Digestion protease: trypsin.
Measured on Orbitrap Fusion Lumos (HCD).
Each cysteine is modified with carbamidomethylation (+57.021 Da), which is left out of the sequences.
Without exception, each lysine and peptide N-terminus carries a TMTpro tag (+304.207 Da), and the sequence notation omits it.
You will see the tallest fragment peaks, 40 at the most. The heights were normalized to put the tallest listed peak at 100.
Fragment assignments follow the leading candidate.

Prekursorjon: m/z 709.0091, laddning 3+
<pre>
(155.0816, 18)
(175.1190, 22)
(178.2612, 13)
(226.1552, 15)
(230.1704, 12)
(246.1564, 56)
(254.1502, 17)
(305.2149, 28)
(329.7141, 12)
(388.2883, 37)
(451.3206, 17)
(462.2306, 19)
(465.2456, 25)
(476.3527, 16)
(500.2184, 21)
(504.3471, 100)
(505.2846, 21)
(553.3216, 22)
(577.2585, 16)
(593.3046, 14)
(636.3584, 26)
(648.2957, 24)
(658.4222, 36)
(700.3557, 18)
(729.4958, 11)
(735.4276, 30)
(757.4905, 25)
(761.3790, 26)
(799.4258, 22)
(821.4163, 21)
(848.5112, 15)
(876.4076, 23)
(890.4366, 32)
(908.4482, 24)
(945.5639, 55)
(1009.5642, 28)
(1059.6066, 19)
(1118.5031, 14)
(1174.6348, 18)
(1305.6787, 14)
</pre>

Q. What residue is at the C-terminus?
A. R (arginine).

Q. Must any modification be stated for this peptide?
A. Nope.

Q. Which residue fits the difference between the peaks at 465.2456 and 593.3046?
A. Gap: 128.0590 | Match: glutamine (Q) | Residue mass: 128.0586

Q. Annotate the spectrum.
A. [(175.1190, "y(1)"), (246.1564, "y(2)"), (305.2149, "intact tag"), (462.2306, "y(4)"), (465.2456, "b(1)"), (577.2585, "y(5)"), (593.3046, "b(2)"), (648.2957, "y(6)"), (761.3790, "y(7)"), (821.4163, "b(4)"), (876.4076, "y(8)"), (890.4366, "b(5)-H2O"), (908.4482, "b(5)"), (1118.5031, "y(10)")]

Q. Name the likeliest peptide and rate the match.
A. CQDLSVNQDLADTDAR
Estimated confidence: confident

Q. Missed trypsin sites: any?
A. None were missed.

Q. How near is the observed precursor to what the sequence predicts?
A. Calculation gives m/z 709.0099, hence an error of -1.1 ppm.